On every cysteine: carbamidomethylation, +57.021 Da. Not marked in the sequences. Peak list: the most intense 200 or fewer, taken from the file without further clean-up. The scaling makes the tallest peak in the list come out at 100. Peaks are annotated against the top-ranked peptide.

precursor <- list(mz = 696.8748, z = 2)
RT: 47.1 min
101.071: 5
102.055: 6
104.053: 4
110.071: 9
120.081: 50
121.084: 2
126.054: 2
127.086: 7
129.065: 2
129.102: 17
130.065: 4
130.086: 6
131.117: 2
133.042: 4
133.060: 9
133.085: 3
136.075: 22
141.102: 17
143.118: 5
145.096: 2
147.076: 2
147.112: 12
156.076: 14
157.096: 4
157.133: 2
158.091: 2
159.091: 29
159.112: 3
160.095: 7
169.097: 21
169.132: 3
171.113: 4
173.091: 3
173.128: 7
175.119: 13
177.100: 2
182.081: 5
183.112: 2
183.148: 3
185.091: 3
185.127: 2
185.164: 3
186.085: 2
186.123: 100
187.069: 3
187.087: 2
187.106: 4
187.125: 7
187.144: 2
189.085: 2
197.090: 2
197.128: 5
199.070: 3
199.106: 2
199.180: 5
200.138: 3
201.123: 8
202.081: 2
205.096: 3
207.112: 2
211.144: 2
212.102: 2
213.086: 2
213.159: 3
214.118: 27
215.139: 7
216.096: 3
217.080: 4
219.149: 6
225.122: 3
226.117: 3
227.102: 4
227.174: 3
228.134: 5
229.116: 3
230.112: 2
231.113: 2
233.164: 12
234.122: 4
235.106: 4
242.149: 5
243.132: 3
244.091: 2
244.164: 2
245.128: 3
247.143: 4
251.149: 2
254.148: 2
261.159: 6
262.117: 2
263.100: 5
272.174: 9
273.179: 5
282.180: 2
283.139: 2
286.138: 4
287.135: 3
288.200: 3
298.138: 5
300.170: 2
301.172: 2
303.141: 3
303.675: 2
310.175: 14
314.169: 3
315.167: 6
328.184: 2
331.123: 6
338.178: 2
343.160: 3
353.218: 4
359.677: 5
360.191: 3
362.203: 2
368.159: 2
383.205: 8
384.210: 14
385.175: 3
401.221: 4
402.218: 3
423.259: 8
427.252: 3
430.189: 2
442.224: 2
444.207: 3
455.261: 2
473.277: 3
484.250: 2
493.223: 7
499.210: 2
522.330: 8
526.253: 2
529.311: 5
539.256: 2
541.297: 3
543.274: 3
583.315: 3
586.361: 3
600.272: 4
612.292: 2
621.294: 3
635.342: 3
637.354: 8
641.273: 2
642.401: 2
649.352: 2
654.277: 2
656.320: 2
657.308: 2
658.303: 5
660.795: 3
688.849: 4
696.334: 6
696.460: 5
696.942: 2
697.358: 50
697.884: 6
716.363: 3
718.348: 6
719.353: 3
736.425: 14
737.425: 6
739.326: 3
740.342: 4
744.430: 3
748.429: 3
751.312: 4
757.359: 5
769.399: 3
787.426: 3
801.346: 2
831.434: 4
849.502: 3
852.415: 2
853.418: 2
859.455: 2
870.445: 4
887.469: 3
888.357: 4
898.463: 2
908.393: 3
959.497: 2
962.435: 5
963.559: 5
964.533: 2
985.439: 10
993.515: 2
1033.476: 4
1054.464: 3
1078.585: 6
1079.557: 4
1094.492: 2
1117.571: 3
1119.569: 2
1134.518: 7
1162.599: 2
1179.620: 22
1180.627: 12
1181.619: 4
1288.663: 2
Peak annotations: y1 +K = 147.112; y2 +Y = 310.175; y3 +I = 423.259; y4 +V = 522.330; y5 +D = 637.354; y6 +V = 736.425; y7 +I = 849.502; y8 +N = 963.559; y9 +D = 1078.585; y10 +T = 1179.620; b2 +NV = 214.118; b3 +T = 315.167; b4 +D = 430.189; b6 +NI = 657.308; y1-H2O = 129.102; y1-NH3 = 130.086; y8-H2O++ = 473.277; y10-NH3 = 1162.599; b2-NH3 = 197.090; b3-NH3 = 298.138; a2 = 186.123; int VDV = 314.169; int IVD = 328.184; int TDN = 331.123; int DNI = 343.160; int IVDV = 427.252; int TDNI = 444.207; imm. Y = 136.075; y6 isotope = 737.425; y10 isotope = 1180.627
Putative peptide: NVTDNIVDVIYK (confident, 99%)
Share of listed intensity explained: 30%
Bond coverage: 10 of 11
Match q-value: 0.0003
Precursor neutral mass: 1391.735 Da
Order taken from the database: N1-V2

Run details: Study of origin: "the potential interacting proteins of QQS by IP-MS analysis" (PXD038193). The sample originates from Arabidopsis thaliana. Conditions of this sample: material: anthers; time: flower stage 12-15; genotype: QQS overexpression (35S:QQS-Flag); extract: anti-FLAG immunoprecipitation. Protease for the digest: trypsin. Run on LTQ, fragmented with HCD.